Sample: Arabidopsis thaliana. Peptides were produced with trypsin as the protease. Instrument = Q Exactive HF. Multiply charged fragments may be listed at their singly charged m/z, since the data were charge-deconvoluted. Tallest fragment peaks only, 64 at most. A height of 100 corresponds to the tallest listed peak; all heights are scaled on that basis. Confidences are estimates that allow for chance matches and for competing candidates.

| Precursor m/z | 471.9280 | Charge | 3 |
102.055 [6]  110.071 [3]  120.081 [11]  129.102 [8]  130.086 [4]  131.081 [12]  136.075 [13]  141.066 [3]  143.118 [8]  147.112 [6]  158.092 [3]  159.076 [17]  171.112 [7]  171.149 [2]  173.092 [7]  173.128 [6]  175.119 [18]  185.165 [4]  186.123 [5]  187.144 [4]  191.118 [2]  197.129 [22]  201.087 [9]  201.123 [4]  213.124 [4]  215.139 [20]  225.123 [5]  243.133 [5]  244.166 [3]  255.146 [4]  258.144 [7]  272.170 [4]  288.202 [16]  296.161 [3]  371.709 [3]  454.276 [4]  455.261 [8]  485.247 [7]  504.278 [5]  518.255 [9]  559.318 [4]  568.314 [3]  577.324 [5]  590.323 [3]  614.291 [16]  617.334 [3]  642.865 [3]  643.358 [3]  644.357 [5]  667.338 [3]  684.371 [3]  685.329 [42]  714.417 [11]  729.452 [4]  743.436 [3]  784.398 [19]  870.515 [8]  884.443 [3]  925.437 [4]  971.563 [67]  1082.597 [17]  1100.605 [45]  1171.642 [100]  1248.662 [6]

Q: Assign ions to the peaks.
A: 175.119 (y1 +R) | 288.202 (y2 +L) | 504.278 (y4 +SE) | 714.417 (y6 +PL) | 870.515 (y7 +R) | 971.563 (y8 +T) | 1100.605 (y9 +E) | 1171.642 (y10 +A) | 642.865 (y11++ +L) | 243.133 (b2 +EL) | 158.092 (y1-NH3) | 1082.597 (y9-H2O) | 577.324 (y10-H2O++) | 225.123 (b2-H2O) | 296.161 (b3-H2O) | 102.055 (a1) | 215.139 (a2) | 173.092 (internal AE-CO) | 173.128 (internal LS-CO) | 201.087 (internal AE) | 201.123 (internal LS) | 454.276 (internal RPLS)

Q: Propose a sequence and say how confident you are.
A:
* ELAETRPLSELR 99%

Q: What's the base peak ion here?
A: The annotation at m/z 1171.642 is y10, which stands for the last 10 residues (AETRPLSELR), charge 1+.

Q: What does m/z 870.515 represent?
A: Ion y7 is the peak at m/z 870.515: the last 7 residues (RPLSELR), charge 1+.

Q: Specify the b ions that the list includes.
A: b2.

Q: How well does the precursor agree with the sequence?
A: Since the calculated m/z is 471.9281, the error works out to -0.1 ppm.